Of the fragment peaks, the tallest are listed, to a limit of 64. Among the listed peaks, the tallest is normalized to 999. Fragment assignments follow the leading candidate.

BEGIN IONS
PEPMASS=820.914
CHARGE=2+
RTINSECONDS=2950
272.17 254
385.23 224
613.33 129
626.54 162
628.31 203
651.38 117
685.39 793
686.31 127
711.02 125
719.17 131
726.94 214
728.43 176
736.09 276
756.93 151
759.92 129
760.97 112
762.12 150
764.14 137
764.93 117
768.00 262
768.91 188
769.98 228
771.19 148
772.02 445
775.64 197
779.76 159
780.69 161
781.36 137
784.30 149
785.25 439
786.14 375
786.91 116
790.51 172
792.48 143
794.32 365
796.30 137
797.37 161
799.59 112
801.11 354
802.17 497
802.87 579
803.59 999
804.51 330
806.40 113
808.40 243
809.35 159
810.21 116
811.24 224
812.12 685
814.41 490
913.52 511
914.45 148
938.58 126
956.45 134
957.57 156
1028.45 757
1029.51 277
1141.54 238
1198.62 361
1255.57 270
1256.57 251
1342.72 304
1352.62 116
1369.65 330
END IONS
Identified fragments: 272.17 [y2]; 385.23 [y3]; 628.31 [y5]; 685.39 [y6]; 814.41 [y7]; 913.52 [y8]; 1028.45 [y9]; 1141.54 [y10]; 1198.62 [y11]; 1255.57 [y12]; 1342.72 [y13]; 736.09 [y14^2]; 613.33 [b7]; 728.43 [b8]; 956.45 [b10]; 1369.65 [b14]; 797.37 [y7-NH3]; 1352.62 [b14-NH3]; 812.12 [precursor-H2O^2]; 686.31 [y6+i]; 914.45 [y8+i]; 1029.51 [y9+i]
Call: LGQSGGLDVEGNELPR
Assignment confidence: 0.99
Elemental formula: C68H113N21O26
Calculated monoisotopic mass: 1639.8166 Da
Matched intensity: 42%
Bonds covered: 12 of 15
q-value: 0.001
Stretches of unproven order: L1-G2, N12-E13, P15-R16

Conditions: Protein digestion was performed with trypsin. How were the ions fragmented? By CID. Fragment m/z values are accurate only to about 0.5.